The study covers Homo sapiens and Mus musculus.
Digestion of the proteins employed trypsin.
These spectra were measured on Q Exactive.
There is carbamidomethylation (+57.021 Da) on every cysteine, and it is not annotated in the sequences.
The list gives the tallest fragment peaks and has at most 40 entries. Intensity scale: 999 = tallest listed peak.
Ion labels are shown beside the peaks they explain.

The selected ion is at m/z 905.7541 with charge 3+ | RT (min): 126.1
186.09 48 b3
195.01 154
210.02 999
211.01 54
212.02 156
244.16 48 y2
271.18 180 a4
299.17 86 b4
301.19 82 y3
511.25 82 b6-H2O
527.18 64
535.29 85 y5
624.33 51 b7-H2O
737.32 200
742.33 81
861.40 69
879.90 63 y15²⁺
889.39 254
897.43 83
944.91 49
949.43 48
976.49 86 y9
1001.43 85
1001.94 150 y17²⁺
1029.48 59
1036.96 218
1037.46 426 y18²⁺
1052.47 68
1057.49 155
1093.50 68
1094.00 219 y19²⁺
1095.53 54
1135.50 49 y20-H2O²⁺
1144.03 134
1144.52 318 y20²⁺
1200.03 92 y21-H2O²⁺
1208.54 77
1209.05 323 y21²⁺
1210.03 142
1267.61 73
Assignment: AGGIETIAN[Deamidated]EYSDRCTPACISFGPK
Confidence: leaning
Also possible: none in contention